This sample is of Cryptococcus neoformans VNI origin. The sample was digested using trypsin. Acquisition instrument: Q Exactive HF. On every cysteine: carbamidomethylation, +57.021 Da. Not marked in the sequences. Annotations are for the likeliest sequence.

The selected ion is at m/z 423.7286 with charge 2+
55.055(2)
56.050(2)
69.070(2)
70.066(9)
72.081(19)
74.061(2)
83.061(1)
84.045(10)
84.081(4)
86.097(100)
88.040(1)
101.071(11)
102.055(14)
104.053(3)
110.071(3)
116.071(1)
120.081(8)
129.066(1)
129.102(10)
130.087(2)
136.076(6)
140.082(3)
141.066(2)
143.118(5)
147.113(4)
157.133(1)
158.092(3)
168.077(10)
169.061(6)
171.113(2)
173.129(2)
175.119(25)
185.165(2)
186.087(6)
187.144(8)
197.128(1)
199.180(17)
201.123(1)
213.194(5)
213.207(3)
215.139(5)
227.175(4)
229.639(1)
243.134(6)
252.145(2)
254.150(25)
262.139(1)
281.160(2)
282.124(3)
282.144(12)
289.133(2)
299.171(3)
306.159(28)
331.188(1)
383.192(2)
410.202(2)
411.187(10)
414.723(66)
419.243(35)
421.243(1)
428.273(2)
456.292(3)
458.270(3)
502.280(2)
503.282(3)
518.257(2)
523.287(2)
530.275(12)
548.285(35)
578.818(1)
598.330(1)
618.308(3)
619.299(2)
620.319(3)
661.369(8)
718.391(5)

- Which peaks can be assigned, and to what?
  84.05 (immonium E-H2O), 86.10 (immonium L/I), 101.07 (a1), 102.06 (immonium E), 104.05 (immonium M), 143.12 (internal GI-CO), 158.09 (a2), 168.08 (b2-H2O), 169.06 (b2-NH3), 171.11 (internal GI), 175.12 (y1), 186.09 (b2), 215.14 (internal IE-CO), 243.13 (internal IE), 281.16 (b3-H2O), 282.14 (b3-NH3), 289.13 (y2-NH3), 299.17 (b3), 306.16 (y2), 331.19 (y5++), 410.20 (b4-H2O), 411.19 (b4-NH3), 414.72 (p-H2O++), 419.24 (y3), 523.29 (b5-H2O), 530.28 (y4-H2O), 548.29 (y4), 661.37 (y5), 718.39 (y6)

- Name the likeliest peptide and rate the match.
  QGIELMR (prob. 0.99)

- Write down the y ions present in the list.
  y1, y2, y3, y4, y5 and y6.